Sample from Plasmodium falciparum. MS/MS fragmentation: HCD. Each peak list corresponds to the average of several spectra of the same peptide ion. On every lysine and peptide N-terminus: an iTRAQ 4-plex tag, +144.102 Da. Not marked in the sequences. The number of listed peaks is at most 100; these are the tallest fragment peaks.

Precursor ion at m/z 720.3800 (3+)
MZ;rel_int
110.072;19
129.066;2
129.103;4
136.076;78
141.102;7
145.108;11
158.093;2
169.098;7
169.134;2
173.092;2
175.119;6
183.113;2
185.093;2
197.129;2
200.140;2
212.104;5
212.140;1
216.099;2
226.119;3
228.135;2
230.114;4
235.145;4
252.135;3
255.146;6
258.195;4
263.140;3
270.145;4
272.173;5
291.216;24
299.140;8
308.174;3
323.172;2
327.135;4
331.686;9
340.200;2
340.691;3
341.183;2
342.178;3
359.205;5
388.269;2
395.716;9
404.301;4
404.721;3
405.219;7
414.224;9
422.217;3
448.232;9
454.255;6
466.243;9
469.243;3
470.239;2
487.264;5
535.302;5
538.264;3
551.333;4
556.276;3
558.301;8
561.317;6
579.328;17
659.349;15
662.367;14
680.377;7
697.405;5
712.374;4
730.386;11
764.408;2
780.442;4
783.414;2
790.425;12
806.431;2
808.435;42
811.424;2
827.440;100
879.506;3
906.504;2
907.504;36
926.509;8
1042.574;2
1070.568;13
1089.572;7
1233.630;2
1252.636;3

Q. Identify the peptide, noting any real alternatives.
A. YGTITQVYYVPATAQSPR (prob. 99%)

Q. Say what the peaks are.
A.
175.119,y1
272.173,y2
359.205,y3
487.264,y4
558.301,y5
659.349,y6
730.386,y7
827.440,y8
414.224,y8++
926.509,y9
1089.572,y10
1252.636,y11
308.174,b1
466.243,b3
579.328,b4
680.377,b5
808.435,b6
907.504,b7
1070.568,b8
1233.630,b9
158.093,y1-NH3
255.146,y2-NH3
342.178,y3-NH3
470.239,y4-NH3
712.374,y7-H2O
405.219,y8-H2O++
448.232,b3-H2O
561.317,b4-H2O
662.367,b5-H2O
790.425,b6-H2O
551.333,a4
780.442,a6
879.506,a7
1042.574,a8
141.102,int. PA-CO
169.098,int. PA
169.134,int. VP-CO
173.092,int. AT
185.093,int. SP
197.129,int. VP
200.140,int. QV-CO
212.104,int. TQ-H2O
216.099,int. QS
228.135,int. QV
230.114,int. TQ
235.145,int. VY-CO
252.135,int. PAT-H2O
263.140,int. VY
270.145,int. PAT
299.140,int. YY-CO
327.135,int. YY
341.183,int. PATA
469.243,int. PATAQ
556.276,int. PATAQS
136.076,imm(Y)
145.108,intact tag